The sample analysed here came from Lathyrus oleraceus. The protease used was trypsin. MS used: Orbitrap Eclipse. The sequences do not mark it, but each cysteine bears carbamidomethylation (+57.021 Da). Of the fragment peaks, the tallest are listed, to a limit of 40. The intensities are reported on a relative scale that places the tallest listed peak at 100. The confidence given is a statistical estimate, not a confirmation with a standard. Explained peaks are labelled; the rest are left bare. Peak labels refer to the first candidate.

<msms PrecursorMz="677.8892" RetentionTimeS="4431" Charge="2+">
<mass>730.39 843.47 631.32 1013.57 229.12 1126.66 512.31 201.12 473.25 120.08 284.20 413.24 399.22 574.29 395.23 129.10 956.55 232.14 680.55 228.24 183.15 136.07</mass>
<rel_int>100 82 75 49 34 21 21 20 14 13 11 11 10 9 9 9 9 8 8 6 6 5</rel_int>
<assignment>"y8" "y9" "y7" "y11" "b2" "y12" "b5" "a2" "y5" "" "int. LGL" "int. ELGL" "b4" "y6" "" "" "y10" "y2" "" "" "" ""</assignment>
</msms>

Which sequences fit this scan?
VELGLIVGTGPSGR 0.99

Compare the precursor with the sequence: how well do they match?
The theoretical m/z is 677.8881, which gives an error of +1.6 ppm.

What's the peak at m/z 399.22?
m/z 399.22 = b4; the first 4 residues (VELG), charge 1+.